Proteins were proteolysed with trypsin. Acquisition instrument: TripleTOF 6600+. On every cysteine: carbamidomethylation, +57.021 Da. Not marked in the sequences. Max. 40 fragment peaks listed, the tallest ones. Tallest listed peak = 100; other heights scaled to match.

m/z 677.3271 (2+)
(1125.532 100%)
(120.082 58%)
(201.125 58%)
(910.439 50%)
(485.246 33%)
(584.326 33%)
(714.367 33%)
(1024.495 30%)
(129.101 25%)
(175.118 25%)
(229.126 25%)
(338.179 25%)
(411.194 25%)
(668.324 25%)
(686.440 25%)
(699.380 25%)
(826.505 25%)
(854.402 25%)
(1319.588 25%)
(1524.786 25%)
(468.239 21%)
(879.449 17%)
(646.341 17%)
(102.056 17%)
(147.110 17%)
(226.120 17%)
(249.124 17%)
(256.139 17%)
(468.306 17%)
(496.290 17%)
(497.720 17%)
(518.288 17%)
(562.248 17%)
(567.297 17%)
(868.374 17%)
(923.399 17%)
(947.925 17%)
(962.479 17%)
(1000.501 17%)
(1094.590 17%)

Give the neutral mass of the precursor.
1352.640 Da, from (m/z − 1.00728) × 2.

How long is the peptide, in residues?
A total of 10 residues.

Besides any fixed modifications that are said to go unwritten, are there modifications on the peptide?
Nope.

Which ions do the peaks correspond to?
imm(F) at 120.082, y1 at 175.118, a2 at 201.125, y2 at 338.179, y3 at 485.246, y4-NH3 at 567.297, y4 at 584.326, parent-H2O 2+ at 668.324, y6 at 910.439, y7 at 1024.495, y8 at 1125.532

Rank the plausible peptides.
DLTNYYVFYR
Confidence in the match: 0.99